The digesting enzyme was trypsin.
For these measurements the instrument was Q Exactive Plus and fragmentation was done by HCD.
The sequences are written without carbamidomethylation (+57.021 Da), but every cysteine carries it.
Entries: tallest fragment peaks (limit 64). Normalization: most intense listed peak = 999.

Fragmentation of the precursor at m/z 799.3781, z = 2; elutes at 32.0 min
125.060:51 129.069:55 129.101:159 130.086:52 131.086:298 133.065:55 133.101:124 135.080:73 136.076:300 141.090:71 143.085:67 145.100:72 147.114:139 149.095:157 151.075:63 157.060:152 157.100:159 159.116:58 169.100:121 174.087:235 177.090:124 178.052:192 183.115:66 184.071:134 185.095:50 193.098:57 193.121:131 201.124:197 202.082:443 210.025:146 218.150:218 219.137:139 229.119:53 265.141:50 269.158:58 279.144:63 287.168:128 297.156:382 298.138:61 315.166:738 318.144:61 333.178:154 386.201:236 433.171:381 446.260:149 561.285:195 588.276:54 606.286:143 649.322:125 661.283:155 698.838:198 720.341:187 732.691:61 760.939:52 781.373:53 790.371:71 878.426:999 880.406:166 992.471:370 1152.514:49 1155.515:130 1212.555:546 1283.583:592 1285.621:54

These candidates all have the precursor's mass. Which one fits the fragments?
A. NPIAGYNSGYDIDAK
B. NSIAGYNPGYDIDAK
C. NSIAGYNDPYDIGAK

Choice B (NSIAGYNPGYDIDAK). Matched b and y fragment ions: 7 for A, 18 for B and 13 for C.

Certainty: 0.99
What each peak is:
y8 878.426
b3 315.166
y12 1283.583
y11 1212.555
b2 202.082
b3-H2O 297.156
int(PGYD) 433.171
y9 992.471
immonium Y 136.076
b4 386.201
a2 174.087
y2 218.150
y13++ 698.838
y2-NH3 201.124
y5 561.285
b7 720.341
y1-H2O 129.101
int(PGYDID) 661.283
y3 333.178
y4 446.260
b6 606.286
y1 147.114
b2-H2O 184.071
y10 1155.515
a3 287.168
p-H2O++ 790.371
int(PGY) 318.144
b3-NH3 298.138
b6-H2O 588.276
y7 781.373
int(DI) 229.119
y1-NH3 130.086
b11 1152.514